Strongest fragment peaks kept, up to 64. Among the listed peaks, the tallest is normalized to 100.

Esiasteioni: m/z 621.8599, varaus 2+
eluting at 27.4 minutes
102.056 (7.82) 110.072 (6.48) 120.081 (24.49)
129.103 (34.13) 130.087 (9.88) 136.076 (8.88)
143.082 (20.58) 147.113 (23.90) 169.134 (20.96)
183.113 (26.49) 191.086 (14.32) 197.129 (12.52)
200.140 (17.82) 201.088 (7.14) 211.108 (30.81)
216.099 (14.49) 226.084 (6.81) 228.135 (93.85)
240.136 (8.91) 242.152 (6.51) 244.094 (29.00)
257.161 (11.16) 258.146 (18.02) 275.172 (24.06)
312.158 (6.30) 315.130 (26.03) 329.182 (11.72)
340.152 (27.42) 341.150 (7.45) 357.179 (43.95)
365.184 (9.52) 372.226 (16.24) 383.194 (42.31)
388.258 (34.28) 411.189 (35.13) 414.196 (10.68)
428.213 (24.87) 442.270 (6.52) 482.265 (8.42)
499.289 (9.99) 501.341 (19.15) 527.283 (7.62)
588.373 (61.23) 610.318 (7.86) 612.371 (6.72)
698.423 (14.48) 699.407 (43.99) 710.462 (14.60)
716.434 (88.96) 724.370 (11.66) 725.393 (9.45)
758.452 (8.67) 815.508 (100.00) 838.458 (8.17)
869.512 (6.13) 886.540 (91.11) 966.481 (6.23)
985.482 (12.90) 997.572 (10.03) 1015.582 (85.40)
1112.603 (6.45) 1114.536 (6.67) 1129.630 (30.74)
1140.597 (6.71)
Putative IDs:
* LNEAVQSLLQK (99%)
Modified residues: none
Error: +5.9 ppm
Bonds covered: 10 of 10
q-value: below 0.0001
Protein match: Glutamine synthetase, type III (glnN, Q72CM5)
Residues: 521-531
Explained peaks: y1 at 147.11, y2 at 275.17, y3 at 388.26, y4 at 501.34, y5 at 588.37, y6 at 716.43, y7 at 815.51, y8 at 886.54, y9 at 1015.58, y10 at 1129.63, b2 at 228.14, b3 at 357.18, b4 at 428.21, b5 at 527.28, y1-H2O at 129.10, y1-NH3 at 130.09, y2-H2O at 257.16, y2-NH3 at 258.15, y6-H2O at 698.42, y6-NH3 at 699.41, y8-NH3 at 869.51, y9-H2O at 997.57, y9-H2O++ at 499.29, y10-NH3 at 1112.60, b2-NH3 at 211.11, b3-NH3 at 340.15, b4-NH3 at 411.19, b7-H2O at 724.37, a2 at 200.14, a3 at 329.18, internal EA at 201.09, internal QS at 216.10, internal NE-H2O at 226.08, internal LQ at 242.15, internal NE at 244.09, internal NEA at 315.13, internal NEAV at 414.20, internal QSLL at 442.27, immonium E at 102.06

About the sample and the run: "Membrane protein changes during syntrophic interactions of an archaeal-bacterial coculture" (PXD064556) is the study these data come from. Species in the dataset: Nitratidesulfovibrio vulgaris str. Hildenborough and Methanococcus maripaludis S2. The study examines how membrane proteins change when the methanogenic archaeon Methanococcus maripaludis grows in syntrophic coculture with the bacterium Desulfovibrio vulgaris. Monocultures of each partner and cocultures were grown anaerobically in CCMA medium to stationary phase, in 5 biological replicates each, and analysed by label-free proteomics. Sample details: material: whole cells; medium: CCMA medium, anaerobic, 37 °C; time: stationary phase. Proteins were cut into peptides with trypsin. Acquired on Orbitrap Exploris 480 with HCD.